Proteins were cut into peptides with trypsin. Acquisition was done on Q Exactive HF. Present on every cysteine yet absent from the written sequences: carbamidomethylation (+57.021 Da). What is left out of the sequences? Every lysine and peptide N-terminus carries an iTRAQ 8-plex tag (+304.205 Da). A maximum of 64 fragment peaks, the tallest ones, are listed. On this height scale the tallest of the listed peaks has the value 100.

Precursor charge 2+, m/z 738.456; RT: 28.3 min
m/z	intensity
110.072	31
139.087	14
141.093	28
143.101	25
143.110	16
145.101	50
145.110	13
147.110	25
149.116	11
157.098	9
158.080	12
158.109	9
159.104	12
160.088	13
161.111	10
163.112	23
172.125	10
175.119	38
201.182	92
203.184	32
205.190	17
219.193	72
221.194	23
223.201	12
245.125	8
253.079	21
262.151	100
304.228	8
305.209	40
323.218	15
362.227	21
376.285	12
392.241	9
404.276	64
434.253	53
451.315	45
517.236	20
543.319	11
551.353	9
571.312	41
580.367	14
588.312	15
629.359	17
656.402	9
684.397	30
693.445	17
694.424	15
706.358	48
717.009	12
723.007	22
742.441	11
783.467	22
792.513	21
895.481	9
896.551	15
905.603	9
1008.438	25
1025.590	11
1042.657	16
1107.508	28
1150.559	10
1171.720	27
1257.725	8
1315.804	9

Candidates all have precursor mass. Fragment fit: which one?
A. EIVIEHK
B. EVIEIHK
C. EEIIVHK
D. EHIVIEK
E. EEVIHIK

D fits best. b and y ions matched to peaks: 4 for A, 4 for B, 4 for C, 13 for D and 4 for E.

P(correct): 99%
Fragment assignments: [(451.315, "y1"), (580.367, "y2"), (693.445, "y3"), (792.513, "y4"), (905.603, "y5"), (1042.657, "y6"), (434.253, "b1"), (571.312, "b2"), (684.397, "b3"), (783.467, "b4"), (392.241, "b4^2+"), (896.551, "b5"), (1025.590, "b6"), (543.319, "a2"), (656.402, "a3"), (110.072, "H immonium")]